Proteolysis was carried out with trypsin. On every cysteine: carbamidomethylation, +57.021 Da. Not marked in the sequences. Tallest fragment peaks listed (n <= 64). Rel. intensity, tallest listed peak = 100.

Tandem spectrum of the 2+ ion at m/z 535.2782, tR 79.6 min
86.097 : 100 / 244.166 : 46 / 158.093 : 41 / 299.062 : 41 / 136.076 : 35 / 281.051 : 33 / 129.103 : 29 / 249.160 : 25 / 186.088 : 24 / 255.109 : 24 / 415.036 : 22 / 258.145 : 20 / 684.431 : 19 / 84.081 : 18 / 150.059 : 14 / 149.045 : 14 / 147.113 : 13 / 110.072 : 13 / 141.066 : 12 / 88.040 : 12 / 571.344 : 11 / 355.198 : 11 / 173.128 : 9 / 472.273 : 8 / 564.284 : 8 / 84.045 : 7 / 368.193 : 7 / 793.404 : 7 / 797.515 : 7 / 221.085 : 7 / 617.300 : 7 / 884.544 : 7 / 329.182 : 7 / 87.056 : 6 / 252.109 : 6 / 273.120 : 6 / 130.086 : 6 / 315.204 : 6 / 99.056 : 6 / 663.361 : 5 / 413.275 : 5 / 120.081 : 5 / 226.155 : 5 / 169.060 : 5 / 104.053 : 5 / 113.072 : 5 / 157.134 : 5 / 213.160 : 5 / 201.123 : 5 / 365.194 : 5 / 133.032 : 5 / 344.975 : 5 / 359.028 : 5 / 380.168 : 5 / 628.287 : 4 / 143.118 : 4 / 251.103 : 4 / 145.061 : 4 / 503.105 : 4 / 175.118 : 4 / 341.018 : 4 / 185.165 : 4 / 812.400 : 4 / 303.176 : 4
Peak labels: 150.06 -> y1 +M; 628.29 -> y5; 812.40 -> y7 +AL; 145.06 -> b2 +SG; 258.15 -> b3 +L; 329.18 -> b4 +A; 365.19 -> int(LNH); 380.17 -> int(NHQ); 84.05 -> immonium Q-NH3; 86.10 -> immonium L/I; 87.06 -> immonium N; 104.05 -> immonium M; 110.07 -> immonium H
Top hit: SGLALNHQVM
Estimated probability: 0.60